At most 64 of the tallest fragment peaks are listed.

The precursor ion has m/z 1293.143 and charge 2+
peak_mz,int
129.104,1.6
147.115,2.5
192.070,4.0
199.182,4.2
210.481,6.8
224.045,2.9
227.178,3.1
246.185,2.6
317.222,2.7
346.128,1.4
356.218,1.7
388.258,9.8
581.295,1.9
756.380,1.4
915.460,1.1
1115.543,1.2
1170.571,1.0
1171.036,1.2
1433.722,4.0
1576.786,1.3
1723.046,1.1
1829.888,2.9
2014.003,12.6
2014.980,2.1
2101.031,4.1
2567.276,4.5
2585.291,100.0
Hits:
#1 LLEESPSPALDSEIREQMGDAAVK [90%]
Theoretical neutral mass: 2584.2690 Da | Bond coverage: 10 of 23 | Source protein: Biotin carboxylase 1 (accC1, P49787) | Position in protein: 238-261 | Precursor neutral mass: 2584.271 Da | Stretches of unproven order: P6-S7, P8-D11, S12-D20
Assignments: 129.10 is y1-H2O; 147.12 is y1; 199.18 is a2; 227.18 is b2; 246.19 is y2; 317.22 is y3; 346.13 is int EES; 356.22 is b3; 388.26 is y4; 581.30 is int PSPALD; 756.38 is b7; 915.46 is y17²⁺; 1115.54 is y21²⁺; 1170.57 is b22²⁺; 1171.04 is y22-H2O²⁺; 1433.72 is y13; 1829.89 is y17; 2014.00 is y19; 2101.03 is y20; 2585.29 is precursor

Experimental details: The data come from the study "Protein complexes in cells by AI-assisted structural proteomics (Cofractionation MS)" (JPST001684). The sample was taken from Bacillus subtilis subsp. subtilis str. 168. Conditions of this sample: strain: 168. Protein digestion was performed with trypsin. The measurements were made on Q Exactive.